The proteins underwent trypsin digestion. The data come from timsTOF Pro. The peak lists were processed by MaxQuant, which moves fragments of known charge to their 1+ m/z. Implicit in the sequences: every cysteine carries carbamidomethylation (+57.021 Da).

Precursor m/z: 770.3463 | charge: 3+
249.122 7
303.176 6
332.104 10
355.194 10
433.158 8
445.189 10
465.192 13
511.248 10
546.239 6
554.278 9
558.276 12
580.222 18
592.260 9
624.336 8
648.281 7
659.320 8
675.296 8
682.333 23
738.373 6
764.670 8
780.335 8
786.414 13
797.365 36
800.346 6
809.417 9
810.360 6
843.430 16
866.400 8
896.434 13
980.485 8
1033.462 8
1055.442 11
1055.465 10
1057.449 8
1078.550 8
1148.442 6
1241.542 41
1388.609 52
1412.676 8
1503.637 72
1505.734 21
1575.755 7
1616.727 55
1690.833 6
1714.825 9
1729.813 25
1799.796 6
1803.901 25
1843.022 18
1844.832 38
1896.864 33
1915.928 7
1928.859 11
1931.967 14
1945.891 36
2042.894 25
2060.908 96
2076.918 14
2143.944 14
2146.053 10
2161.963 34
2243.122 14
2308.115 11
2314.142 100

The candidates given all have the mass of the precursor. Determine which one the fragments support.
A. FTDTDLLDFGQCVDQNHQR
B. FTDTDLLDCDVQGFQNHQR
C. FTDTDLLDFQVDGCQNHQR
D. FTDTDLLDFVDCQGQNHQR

A
Matched b and y ions by option: 17 for A, 14 for B, 15 for C and 15 for D.

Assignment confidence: 99%
Peak labels:
mz,ion
303.176,y2
554.278,y4
682.333,y5
797.365,y6
896.434,y7
1241.542,y10
1388.609,y11
1503.637,y12
1616.727,y13
1729.813,y14
1844.832,y15
1945.891,y16
2060.908,y17
2161.963,y18
249.122,b2
465.192,b4
580.222,b5
780.335,y6-NH3
800.346,y13-NH3++
1928.859,y16-NH3
2042.894,y17-H2O
2143.944,y18-H2O
675.296,b6-H2O
764.670,parent-NH3+++
433.158,internal-TDTD
445.189,internal-DTDL